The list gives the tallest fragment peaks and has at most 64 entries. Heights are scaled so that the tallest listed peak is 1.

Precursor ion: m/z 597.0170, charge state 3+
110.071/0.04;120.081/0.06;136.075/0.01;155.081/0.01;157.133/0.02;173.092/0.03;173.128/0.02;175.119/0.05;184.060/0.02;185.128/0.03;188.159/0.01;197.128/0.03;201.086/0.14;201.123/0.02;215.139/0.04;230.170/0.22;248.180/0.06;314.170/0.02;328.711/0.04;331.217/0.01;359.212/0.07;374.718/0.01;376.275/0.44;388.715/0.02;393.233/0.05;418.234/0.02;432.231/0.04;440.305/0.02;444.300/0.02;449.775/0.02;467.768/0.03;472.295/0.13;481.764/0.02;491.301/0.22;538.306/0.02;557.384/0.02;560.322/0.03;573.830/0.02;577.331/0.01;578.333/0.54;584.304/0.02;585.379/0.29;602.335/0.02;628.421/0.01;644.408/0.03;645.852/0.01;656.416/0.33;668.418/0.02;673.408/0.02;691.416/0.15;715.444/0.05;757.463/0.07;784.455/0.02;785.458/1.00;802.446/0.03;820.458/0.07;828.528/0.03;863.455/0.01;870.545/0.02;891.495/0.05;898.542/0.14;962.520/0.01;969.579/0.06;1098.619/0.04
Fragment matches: 376.28 y1 | 491.30 y2 | 578.33 y3 | 691.42 y4 | 820.46 y5 | 891.50 y6 | 359.21 b1 | 472.30 b2 | 585.38 b3 | 656.42 b4 | 785.46 b5 | 898.54 b6 | 969.58 b7 | 1098.62 b8 | 560.32 y3-H2O | 673.41 y4-H2O | 802.45 y5-H2O | 331.22 a1 | 444.30 a2 | 557.38 a3 | 628.42 a4 | 757.46 a5 | 870.55 a6 | 157.13 internal-LA-CO | 173.09 internal-AE-CO | 173.13 internal-LS-CO | 185.13 internal-LA | 201.09 internal-AE | 201.12 internal-LS | 314.17 internal-LAE | 230.17 cleaved tag
Best hit: (tmt)-ELLAEIAELSDK(tmt)
Probability: 0.99
Close rivals: none found
Formula: C74[13C]8H139N15[15N]2O26; Calculated monoisotopic mass: 1788.0286 Da; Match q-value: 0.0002; Observed mass: 1788.029 Da; Residues whose order the peaks leave open: none
Likely co-fragmented peptide: (tmt)-RFGGESVLAGSIIVR/3 at m/z 597.35, with 175.12 y1 | 644.41 y6 | 715.44 y7 | 828.53 y8 | 863.46 b6 | 962.52 b7

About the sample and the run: Digestion of the proteins employed trypsin.